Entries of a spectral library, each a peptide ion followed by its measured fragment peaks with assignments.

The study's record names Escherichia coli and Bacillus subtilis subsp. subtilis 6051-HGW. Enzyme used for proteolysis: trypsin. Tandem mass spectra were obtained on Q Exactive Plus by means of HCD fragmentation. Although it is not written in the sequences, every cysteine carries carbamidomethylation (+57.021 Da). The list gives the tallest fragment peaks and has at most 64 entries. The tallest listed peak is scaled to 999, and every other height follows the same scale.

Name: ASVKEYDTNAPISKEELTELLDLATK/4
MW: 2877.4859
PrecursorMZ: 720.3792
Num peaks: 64
201.122 67 internal IS
216.098 101 internal TN
216.134 111 internal SK
231.097 111 internal TE
240.134 184 b3-H2O
244.129 49
248.159 428 y2
298.177 67 internal PIS
319.198 233 y3
327.562 46
330.697 49 y6++
342.202 64 internal LLD
395.898 48
397.192 55 b7++
413.240 46 internal LDLA
432.282 343 y4
473.227 57 internal EELT
487.217 54
494.550 46
495.732 224 b9-H2O++
496.227 72 b9-NH3++
504.737 109 b9++
505.246 76
515.278 62 b5
531.250 87 b10-H2O++
537.306 56
540.252 104 b10++
547.307 646 y5
559.314 50
587.308 63
595.001 70
600.677 107 y16+++
601.004 192
660.393 881 y6
678.344 68 b6
684.357 88 internal PISKEE
684.869 64
751.922 87 y13++
773.479 692 y7
793.370 321 b7
795.434 87 y14++
795.938 99 y14++ M+1
797.439 238
843.478 76 y15-NH3++
876.408 186 b8-H2O
881.922 82 b16++
891.497 180 y16-H2O++
891.988 58 y16-NH3++
894.422 292 b8
900.503 999 y16++
902.527 336 y8
990.452 55 b9-H2O
1003.564 222 y9
1008.469 234 b9
1009.490 99
1027.534 82
1053.509 77 b19++
1079.502 300 b10
1140.641 66
1245.670 72 y11
1246.697 59
1289.659 69 b12
1374.729 72 y12
1375.745 102
ID confidence: almost certain

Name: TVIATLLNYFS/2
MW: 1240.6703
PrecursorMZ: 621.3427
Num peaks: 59
86.096 719 imm L/I
87.055 43 imm N
90.881 16
91.054 31
96.773 135
96.780 59
101.071 44
102.055 91
103.054 31
108.557 19
110.071 131
113.351 18
120.080 999 imm F
129.102 361
130.065 146
131.082 19
132.080 78
136.075 514 imm Y
143.117 33
147.112 32
148.849 19
157.132 37 internal IA-CO
159.091 339
159.112 165
170.059 32
173.127 310 a2
175.118 100
185.128 36 internal IA
187.086 25
187.107 74
199.179 29
201.122 208 b2
215.138 37 internal TL
217.135 23
220.132 17
228.132 73 internal LN
229.118 25
243.133 74
253.116 102 y2
255.141 24
268.165 39
272.169 146
274.186 38
278.113 24 internal NY
314.206 33 b3
385.250 24 b4
399.255 25 internal IATL
450.269 30
468.280 28 b5-H2O
499.297 136
581.358 93 b6-H2O
591.260 21
607.340 23
628.336 97
659.706 24
688.614 20
694.442 35 b7-H2O
712.450 25 b7
754.070 27
ID confidence: almost certain

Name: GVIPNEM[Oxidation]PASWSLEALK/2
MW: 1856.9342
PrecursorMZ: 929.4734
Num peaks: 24
129.102 138 a2
147.113 87 y1
212.103 379 internal PN
244.095 56 internal NE
246.823 57
260.198 66 y2
270.183 62 b3
327.203 80
334.418 55
341.147 252 internal PNE
488.179 477 internal PNEM[Oxidation]
497.310 81
636.318 66
649.321 118
660.391 75 y6
762.886 245 y14-CH4SO++
786.373 95 y14-NH3++
794.888 999 y14++
846.467 74 y7
851.438 117 y15++
1101.592 995 y10
1248.621 87 y11
1524.815 84
1588.766 334 y14
ID confidence: almost certain

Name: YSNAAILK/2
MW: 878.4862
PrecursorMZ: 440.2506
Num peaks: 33
72.082 33
84.081 52 imm K-NH3
86.097 153 imm L/I
87.056 39 imm N
91.055 36
96.777 36
110.072 12
119.050 37
129.102 87 y1-H2O
130.087 46 y1-NH3
136.068 10
136.076 999 imm Y
147.044 24
147.113 81 y1
175.119 11
178.086 76
186.088 24 internal NA
215.140 21
223.108 191 a2
251.102 44 b2
256.166 10 internal AAI
257.124 32 internal NAA
260.196 74 y2
273.119 25 internal SNA
344.156 45 internal SNAA
361.220 12
370.208 39 internal NAAI
373.281 37 y3
444.320 31 y4
457.240 24
515.355 25 y5
629.395 52 y6
716.431 56 y7
ID confidence: almost certain